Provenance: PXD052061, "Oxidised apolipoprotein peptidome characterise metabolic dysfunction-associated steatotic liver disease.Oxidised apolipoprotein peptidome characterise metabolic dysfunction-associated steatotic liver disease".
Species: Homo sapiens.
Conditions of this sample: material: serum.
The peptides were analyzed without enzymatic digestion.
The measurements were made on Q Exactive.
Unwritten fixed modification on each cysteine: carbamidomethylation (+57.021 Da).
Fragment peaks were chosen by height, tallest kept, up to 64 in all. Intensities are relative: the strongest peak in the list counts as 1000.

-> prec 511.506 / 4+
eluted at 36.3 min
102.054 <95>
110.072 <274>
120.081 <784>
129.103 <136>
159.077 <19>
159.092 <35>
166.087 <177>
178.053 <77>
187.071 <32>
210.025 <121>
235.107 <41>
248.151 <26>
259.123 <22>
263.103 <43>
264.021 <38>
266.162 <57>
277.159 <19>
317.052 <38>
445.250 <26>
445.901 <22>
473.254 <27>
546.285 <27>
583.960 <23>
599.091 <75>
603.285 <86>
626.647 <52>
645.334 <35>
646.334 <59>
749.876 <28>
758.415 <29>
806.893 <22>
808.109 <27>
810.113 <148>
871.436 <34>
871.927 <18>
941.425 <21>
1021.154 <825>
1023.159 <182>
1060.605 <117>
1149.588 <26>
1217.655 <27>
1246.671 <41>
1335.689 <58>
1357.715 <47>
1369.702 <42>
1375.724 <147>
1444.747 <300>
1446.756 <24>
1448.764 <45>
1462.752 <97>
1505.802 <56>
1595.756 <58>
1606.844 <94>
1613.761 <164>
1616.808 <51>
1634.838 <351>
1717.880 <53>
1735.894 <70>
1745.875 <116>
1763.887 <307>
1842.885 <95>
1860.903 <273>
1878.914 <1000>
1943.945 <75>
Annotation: 166.087 -> y(1) +F | 266.162 -> b(2) +HK | 473.254 -> b(8) 2+ | 1335.689 -> b(11) +FKD | 445.901 -> b(11) 3+ | 1448.764 -> b(12) +L | 1505.802 -> b(13) +G | 1634.838 -> b(14) +E | 1763.887 -> b(15) +E | 626.647 -> b(16) 3+ +N | 263.103 -> y(2)-NH3 | 248.151 -> b(2)-H2O | 1745.875 -> b(15)-H2O | 1860.903 -> b(16)-NH3 | 1606.844 -> a(14) | 1735.894 -> a(15) | 102.054 -> E immonium | 110.072 -> H immonium | 120.081 -> F immonium
Match: HKSEVAHRFKDLGEENF
How sure: high, 98%
Formula: C90H135N27O28 | Calculated mass: 2041.9970 Da | Share of listed intensity explained: 39% | Protein: Albumin (ALB, P02768) | Position in protein: 27-43 | Stretches of unproven order: H1-K2, S3-R8, F9-D11